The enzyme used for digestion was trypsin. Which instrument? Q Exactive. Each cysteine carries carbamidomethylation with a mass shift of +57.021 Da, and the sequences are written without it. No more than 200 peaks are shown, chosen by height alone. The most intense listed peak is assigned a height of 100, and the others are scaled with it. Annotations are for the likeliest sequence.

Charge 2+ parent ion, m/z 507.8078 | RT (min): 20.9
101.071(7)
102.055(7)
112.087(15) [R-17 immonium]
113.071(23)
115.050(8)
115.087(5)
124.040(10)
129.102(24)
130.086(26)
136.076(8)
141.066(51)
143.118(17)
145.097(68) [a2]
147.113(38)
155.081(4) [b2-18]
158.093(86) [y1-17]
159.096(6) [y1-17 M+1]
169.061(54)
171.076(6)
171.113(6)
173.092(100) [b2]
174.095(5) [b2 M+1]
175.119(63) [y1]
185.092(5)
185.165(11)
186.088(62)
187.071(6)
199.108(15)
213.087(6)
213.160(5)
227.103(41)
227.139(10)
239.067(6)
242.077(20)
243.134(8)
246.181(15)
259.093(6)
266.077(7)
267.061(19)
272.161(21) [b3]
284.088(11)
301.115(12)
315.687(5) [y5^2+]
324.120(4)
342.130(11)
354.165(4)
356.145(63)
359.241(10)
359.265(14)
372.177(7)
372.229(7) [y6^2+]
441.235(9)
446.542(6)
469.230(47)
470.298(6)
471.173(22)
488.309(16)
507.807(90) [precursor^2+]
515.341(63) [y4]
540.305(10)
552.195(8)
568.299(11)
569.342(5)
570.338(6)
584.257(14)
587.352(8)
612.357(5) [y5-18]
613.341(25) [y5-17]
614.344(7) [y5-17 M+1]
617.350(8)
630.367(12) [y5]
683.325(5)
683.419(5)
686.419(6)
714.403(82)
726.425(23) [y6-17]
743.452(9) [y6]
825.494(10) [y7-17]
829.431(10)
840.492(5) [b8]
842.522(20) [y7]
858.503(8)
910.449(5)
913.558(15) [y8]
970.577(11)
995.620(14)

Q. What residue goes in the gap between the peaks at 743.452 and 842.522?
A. gap=99.070; residue=valine (V); residue mass=99.068

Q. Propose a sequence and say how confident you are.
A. TAVLDAIRR
Est. probability: 0.99

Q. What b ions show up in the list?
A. b2, b3 and b8.